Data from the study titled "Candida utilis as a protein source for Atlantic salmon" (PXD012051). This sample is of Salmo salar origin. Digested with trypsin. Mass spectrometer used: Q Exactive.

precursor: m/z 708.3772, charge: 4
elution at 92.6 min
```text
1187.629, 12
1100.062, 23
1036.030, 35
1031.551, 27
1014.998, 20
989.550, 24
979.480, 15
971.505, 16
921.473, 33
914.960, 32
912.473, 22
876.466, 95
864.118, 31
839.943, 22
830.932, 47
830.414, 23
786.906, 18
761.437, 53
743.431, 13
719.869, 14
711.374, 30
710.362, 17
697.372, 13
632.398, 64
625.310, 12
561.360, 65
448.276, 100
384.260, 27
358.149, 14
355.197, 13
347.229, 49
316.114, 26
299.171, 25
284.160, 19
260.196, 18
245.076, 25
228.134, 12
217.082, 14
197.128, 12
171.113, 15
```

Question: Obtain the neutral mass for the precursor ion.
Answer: 2829.480 Da [(m/z − 1.00728) × 4].

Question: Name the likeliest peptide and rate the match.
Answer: {"AGLGLYGHYVRPHVGTYLDEAITSIK": "99%"}

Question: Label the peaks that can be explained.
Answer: [(260.196, "y2"), (347.229, "y3"), (448.276, "y4"), (561.360, "y5"), (632.398, "y6"), (761.437, "y7"), (876.466, "y8"), (989.550, "y9"), (299.171, "b4"), (1187.629, "b11"), (711.374, "b13++"), (839.943, "b16++"), (921.473, "b17++"), (743.431, "y7-H2O"), (830.932, "b16-H2O++"), (912.473, "b17-H2O++"), (171.113, "int(GL)"), (217.082, "int(DE-CO)"), (228.134, "int(GLG)"), (245.076, "int(DE)"), (316.114, "int(DEA)"), (358.149, "int(YGH)")]

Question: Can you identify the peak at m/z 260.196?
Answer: Peak at m/z 260.196, assigned y2: the last 2 residues (IK), charge 1+.

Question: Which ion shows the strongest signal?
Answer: That peak, m/z 448.276, is y4: the last 4 residues (TSIK), charge 1+.

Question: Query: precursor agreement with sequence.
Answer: A theoretical m/z of 708.3776 puts the error at -0.6 ppm.

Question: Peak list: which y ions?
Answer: y2, y3, y4, y5, y6, y7, y8 and y9.